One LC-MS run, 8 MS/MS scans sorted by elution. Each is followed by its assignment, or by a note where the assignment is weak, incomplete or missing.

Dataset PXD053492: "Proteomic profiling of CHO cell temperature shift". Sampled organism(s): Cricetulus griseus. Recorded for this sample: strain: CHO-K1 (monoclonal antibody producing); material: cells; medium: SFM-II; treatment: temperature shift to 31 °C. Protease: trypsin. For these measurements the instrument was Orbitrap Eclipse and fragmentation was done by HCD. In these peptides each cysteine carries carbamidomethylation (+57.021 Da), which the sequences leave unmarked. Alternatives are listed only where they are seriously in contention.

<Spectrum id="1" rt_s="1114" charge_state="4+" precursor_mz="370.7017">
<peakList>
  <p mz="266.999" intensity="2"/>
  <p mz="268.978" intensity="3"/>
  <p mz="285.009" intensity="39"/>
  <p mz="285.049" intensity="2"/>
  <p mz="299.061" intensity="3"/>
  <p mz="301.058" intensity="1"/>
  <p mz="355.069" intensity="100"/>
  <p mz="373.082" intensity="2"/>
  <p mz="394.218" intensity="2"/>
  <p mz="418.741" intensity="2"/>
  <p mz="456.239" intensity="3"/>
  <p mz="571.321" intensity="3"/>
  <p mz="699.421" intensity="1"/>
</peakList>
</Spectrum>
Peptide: LADKTDHKGELPR (prob. 0.90)
Fragment annotation: y10(3+) = 394.218 | y7(2+) = 418.741 | y12(3+) = 456.239 | y5 = 571.321 | y6 = 699.421

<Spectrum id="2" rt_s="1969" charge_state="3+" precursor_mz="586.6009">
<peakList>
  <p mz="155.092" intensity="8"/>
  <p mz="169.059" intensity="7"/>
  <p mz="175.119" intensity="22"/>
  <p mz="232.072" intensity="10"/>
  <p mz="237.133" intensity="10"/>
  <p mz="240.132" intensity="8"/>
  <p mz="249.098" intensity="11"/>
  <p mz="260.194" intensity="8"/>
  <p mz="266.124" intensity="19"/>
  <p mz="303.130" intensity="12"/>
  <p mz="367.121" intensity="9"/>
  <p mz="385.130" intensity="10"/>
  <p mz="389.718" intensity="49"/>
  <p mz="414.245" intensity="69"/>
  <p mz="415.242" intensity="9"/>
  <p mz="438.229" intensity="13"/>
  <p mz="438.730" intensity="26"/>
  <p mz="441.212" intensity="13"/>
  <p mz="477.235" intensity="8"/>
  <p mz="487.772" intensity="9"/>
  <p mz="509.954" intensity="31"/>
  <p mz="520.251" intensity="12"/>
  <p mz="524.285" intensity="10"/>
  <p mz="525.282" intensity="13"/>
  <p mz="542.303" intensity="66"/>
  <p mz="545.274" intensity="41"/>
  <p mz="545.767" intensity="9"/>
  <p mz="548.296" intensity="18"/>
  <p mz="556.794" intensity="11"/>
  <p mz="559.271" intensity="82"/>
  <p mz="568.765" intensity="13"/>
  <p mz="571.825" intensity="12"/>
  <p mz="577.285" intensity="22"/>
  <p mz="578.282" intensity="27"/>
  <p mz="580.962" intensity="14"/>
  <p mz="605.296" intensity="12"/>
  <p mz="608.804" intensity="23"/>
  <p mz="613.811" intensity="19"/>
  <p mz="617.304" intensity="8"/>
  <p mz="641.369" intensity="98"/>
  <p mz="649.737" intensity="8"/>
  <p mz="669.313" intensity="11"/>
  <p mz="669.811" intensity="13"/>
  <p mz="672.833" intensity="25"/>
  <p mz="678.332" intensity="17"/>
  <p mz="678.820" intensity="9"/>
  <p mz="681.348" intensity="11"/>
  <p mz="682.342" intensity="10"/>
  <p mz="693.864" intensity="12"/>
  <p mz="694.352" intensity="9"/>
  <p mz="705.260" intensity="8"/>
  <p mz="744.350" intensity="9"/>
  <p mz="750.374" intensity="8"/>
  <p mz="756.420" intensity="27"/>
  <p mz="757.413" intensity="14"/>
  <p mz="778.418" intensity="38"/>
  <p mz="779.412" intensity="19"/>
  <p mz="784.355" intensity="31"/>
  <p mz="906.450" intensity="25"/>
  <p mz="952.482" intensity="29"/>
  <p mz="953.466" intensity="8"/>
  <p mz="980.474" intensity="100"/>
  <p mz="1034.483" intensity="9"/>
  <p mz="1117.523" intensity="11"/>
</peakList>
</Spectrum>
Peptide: EGDTENTGDHGVLAAGSK (prob. 0.60)
Fragment annotation: b2-H2O = 169.059 | b4-H2O = 385.130 | y12(2+) = 556.794 | y13-NH3(2+) = 605.296 | y13(2+) = 613.811 | y14-H2O(2+) = 669.313 | y14-NH3(2+) = 669.811 | y14(2+) = 678.332

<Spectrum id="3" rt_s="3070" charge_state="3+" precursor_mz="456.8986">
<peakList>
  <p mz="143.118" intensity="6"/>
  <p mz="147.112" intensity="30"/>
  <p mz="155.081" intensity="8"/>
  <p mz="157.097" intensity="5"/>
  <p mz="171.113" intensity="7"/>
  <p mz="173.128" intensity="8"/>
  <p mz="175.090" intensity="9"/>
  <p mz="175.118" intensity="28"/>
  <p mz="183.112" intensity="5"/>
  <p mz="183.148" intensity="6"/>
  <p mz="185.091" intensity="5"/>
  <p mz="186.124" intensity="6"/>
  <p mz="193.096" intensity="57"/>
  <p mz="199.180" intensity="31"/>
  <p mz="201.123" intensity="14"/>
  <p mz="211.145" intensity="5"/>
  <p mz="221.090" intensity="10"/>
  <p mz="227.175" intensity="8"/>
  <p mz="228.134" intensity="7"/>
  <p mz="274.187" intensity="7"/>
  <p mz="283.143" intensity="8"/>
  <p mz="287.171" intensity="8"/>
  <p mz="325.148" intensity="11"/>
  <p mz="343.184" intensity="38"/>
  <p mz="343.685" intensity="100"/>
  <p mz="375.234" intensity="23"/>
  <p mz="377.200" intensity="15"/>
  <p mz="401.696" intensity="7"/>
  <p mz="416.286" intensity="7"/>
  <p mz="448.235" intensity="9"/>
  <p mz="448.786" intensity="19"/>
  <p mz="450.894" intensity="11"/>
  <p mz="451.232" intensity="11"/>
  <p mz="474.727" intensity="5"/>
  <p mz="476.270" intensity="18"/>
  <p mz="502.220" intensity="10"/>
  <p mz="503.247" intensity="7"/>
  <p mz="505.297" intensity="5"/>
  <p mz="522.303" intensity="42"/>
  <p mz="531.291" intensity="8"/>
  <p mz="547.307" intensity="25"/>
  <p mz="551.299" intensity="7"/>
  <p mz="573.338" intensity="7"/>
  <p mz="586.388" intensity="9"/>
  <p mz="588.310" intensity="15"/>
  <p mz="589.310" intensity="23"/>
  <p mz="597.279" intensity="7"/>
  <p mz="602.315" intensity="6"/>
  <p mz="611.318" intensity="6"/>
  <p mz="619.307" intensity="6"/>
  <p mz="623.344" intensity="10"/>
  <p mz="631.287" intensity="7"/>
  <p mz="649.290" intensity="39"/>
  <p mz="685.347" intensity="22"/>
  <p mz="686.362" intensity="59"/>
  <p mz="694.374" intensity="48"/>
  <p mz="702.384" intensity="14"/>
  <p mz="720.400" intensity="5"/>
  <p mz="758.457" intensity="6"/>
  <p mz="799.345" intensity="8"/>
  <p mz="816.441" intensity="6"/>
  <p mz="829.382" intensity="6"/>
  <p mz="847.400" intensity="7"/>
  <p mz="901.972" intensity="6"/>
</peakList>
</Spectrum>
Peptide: FTREDPTFTVR (prob. 0.99)
Fragment annotation: y1 = 175.118 | y2 = 274.187 | b5(2+) = 325.148 | y3 = 375.234 | prec-H2O(3+) = 450.894 | prec-NH3(3+) = 451.232 | internal-TRED = 502.220 | y4 = 522.303 | y10-H2O(2+) = 602.315 | y10(2+) = 611.318 | y5 = 623.344 | b5-H2O = 631.287 | b5 = 649.290 | y6-H2O = 702.384 | y6 = 720.400 | b7-H2O = 829.382 | b7 = 847.400

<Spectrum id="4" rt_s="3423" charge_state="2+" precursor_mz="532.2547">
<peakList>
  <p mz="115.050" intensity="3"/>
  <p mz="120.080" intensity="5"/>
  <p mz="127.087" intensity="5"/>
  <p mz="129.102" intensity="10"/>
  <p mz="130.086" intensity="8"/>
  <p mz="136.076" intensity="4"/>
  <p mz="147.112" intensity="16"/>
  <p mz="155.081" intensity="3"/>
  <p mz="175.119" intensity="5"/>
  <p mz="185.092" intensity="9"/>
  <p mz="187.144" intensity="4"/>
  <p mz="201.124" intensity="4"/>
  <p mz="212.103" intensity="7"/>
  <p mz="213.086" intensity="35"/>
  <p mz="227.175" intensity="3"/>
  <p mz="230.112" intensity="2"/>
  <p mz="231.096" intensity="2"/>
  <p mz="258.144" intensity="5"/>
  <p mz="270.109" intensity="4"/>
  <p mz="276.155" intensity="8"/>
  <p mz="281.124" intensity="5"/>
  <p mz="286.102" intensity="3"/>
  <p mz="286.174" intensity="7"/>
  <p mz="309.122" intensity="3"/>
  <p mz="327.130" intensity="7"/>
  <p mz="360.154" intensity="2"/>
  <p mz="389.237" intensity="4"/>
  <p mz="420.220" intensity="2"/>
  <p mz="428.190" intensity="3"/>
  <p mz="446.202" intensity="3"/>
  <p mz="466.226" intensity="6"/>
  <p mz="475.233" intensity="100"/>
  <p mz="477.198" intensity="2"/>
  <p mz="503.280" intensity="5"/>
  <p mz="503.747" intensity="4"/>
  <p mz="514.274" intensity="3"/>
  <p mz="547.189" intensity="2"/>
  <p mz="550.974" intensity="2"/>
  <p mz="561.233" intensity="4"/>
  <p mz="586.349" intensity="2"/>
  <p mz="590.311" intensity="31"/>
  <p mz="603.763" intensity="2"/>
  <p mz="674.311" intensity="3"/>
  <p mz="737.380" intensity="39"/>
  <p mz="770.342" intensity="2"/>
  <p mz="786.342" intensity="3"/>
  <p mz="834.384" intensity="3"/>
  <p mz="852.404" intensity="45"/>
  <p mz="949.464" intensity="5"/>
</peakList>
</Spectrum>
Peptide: GGPDFSNLEK (prob. 0.95)
Fragment annotation: b2 = 115.050 | immonium F = 120.080 | internal-GP-CO = 127.087 | y1-H2O = 129.102 | y1-NH3 = 130.086 | y1 = 147.112 | internal-GP = 155.081 | internal-PD-CO = 185.092 | b3 = 212.103 | internal-PD = 213.086 | y2-H2O = 258.144 | internal-GPD = 270.109 | y2 = 276.155 | b4-H2O = 309.122 | b4 = 327.130 | internal-PDF = 360.154 | y3 = 389.237 | y8-H2O(2+) = 466.226 | y8(2+) = 475.233 | y4 = 503.280 | y9(2+) = 503.747 | b6 = 561.233 | y5 = 590.311 | internal-PDFSNL = 674.311 | y6 = 737.380 | b8-H2O = 770.342 | y7-H2O = 834.384 | y7 = 852.404 | y8 = 949.464

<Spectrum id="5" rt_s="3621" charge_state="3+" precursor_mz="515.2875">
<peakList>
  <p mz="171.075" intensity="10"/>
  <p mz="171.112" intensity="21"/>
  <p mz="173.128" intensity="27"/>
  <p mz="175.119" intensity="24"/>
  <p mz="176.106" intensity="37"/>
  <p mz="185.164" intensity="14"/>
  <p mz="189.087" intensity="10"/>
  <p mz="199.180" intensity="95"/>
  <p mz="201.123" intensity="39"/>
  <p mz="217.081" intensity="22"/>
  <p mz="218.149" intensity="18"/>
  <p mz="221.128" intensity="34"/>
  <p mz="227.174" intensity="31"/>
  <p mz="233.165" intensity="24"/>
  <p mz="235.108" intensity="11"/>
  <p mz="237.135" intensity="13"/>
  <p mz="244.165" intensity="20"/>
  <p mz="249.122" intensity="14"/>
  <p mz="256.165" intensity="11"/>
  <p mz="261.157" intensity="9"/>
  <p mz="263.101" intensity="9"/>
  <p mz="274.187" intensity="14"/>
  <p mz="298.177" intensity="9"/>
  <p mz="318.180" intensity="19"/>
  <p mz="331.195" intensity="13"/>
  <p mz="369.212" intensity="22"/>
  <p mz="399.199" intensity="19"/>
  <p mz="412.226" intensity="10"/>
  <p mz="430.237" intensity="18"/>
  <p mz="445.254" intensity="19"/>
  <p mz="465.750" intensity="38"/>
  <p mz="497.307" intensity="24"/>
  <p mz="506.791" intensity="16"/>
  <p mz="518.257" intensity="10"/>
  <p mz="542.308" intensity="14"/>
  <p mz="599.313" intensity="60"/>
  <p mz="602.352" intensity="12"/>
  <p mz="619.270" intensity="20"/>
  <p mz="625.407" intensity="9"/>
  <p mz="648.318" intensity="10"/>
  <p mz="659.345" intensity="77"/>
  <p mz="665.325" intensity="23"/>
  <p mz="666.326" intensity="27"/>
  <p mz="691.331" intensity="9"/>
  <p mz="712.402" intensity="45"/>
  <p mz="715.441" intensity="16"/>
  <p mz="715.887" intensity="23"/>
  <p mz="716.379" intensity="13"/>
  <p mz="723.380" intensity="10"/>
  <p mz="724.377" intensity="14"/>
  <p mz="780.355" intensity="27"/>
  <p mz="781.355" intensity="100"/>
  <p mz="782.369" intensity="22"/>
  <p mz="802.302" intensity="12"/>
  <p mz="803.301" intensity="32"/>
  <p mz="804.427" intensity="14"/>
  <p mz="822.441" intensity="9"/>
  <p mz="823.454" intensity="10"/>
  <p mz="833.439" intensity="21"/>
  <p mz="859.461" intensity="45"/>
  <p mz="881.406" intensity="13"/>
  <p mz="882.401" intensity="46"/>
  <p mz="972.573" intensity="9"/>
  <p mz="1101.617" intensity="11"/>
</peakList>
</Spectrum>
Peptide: IISEEEKLTGLSPK (prob. 0.99)
Fragment annotation: a2 = 199.180 | b2 = 227.174 | y2 = 244.165 | internal-LSP = 298.177 | y3 = 331.195 | y10-H2O(2+) = 542.308 | y6 = 602.352 | y12(2+) = 659.345 | y7 = 715.441 | y13(2+) = 715.887 | y9 = 972.573 | y10 = 1101.617
Another precursor seems to contribute: GLFISIHDK, 2+, precursor 515.29. Ions: b2 = 171.112 | b3 = 318.180 | y3 = 399.199 | y5 = 599.313 | y6 = 712.402 | y7 = 859.461

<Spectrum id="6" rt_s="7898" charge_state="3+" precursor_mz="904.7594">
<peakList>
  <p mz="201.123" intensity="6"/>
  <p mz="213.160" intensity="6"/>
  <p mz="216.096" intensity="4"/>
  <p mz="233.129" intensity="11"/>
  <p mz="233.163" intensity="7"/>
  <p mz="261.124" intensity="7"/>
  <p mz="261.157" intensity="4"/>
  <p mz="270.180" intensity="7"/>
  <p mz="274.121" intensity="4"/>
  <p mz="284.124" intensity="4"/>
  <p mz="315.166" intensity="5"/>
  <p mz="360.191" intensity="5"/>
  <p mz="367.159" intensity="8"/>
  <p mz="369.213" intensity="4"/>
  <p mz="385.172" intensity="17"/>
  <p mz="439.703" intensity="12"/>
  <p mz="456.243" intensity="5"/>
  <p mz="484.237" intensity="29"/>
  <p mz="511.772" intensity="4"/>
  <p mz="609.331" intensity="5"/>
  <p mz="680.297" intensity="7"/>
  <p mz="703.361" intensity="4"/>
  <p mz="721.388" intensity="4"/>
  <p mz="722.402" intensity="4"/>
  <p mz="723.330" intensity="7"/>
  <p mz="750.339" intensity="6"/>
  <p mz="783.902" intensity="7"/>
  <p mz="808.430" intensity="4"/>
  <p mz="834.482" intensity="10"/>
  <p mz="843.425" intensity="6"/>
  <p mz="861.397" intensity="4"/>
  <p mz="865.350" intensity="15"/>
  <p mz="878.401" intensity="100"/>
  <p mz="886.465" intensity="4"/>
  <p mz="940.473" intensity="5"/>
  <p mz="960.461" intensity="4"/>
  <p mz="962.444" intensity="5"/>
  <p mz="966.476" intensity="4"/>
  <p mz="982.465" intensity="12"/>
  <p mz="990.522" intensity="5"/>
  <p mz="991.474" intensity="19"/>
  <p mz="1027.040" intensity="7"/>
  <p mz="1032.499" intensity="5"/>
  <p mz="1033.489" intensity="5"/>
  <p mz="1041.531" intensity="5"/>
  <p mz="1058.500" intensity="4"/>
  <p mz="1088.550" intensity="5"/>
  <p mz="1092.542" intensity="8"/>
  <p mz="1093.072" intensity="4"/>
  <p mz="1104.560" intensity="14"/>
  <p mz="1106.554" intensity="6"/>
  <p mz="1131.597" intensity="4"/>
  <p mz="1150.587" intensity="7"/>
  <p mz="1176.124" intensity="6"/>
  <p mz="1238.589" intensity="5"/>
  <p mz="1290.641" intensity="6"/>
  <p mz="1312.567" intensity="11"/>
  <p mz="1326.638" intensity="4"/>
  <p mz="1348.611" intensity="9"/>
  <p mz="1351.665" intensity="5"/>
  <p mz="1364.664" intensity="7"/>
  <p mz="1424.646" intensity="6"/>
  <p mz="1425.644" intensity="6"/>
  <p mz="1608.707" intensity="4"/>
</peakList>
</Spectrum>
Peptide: DPTAVPYVFQDDPYLIPTSAMESR (prob. 0.90)
Fragment annotation: internal-PY-CO = 233.129 | internal-PY = 261.124 | internal-VPY = 360.191 | b4-H2O = 367.159 | internal-PTAV = 369.213 | b4 = 385.172 | y8(2+) = 439.703 | a5 = 456.243 | b5 = 484.237 | y6 = 680.297 | internal-PYVFQD = 750.339 | b8 = 843.425 | y8 = 878.401 | y9 = 991.474 | y10 = 1104.560 | y23-NH3(2+) = 1290.641 | b12 = 1348.611 | y12 = 1364.664 | b14 = 1608.707

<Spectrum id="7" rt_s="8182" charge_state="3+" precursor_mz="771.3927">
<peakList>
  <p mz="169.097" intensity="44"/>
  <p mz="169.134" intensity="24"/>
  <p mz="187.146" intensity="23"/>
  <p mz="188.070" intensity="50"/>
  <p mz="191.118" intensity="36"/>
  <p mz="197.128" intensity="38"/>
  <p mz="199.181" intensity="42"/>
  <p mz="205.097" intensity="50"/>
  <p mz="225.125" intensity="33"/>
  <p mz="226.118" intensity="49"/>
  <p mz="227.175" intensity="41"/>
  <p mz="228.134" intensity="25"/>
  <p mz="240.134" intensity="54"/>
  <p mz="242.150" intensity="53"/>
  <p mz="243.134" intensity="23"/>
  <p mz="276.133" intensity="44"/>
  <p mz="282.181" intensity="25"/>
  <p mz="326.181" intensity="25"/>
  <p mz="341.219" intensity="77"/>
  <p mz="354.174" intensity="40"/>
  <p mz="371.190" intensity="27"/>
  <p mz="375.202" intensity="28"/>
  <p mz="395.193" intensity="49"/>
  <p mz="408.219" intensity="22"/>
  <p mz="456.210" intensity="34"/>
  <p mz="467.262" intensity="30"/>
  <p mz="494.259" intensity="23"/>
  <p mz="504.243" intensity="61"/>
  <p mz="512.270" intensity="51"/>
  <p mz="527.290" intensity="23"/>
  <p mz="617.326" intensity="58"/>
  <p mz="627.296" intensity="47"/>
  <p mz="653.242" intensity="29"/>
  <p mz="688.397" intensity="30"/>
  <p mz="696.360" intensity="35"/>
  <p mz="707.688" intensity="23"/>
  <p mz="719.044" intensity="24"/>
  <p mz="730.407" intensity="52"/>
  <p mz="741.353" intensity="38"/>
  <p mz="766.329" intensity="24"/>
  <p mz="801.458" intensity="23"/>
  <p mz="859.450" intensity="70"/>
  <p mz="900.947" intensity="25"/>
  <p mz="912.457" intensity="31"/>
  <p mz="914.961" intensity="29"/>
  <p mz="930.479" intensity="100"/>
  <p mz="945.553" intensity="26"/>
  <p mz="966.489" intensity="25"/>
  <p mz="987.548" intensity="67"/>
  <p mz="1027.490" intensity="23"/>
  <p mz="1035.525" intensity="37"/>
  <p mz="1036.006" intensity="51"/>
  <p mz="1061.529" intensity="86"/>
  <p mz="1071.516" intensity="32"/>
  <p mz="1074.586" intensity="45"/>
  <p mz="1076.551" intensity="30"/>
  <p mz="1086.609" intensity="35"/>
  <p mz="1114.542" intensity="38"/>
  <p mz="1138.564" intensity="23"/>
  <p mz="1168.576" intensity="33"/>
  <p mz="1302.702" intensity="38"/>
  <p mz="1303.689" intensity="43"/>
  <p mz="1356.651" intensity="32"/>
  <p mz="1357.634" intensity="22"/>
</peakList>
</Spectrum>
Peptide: ESPVVPLAESELMAEILEEAR (prob. 0.90)
Fragment annotation: internal-PLA = 282.181 | y3 = 375.202 | b4-H2O = 395.193 | b5-H2O = 494.259 | y4 = 504.243 | b5 = 512.270 | y5 = 617.326 | internal-PLAESE = 627.296 | y6 = 730.407 | y7 = 859.450 | y16(2+) = 900.947 | y8 = 930.479 | y9 = 1061.529 | b11 = 1138.564

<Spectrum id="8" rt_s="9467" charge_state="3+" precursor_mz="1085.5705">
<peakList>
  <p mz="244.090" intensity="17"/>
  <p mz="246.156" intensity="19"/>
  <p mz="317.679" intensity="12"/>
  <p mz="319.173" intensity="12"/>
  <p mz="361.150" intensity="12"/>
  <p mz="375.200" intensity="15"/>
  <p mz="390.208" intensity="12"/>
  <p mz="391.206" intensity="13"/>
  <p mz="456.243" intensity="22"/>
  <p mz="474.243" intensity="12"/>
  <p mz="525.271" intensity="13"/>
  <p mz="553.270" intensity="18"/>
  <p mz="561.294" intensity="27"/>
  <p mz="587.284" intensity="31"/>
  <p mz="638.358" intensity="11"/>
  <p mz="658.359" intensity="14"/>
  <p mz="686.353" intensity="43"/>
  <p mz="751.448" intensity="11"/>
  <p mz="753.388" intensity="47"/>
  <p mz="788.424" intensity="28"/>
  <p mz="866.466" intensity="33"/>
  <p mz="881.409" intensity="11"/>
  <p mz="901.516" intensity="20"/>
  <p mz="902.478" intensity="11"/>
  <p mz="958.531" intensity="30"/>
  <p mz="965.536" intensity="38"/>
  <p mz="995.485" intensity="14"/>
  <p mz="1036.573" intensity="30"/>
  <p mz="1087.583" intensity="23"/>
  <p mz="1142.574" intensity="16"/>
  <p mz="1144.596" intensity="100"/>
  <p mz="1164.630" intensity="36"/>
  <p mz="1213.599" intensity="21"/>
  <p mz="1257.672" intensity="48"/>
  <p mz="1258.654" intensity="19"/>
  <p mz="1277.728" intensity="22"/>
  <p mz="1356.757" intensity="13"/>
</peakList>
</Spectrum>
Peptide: GGELVMVPNIEAILEDFAVLGEGLVQSVEAR (prob. 0.90)
Fragment annotation: b3 = 244.090 | y2 = 246.156 | y3 = 375.200 | b5 = 456.243 | y5 = 561.294 | b6 = 587.284 | a7 = 658.359 | b7 = 686.353 | y7 = 788.424 | y8 = 901.516 | y9 = 958.531 | y10 = 1087.583 | y11 = 1144.596 | y12 = 1257.672 | y13 = 1356.757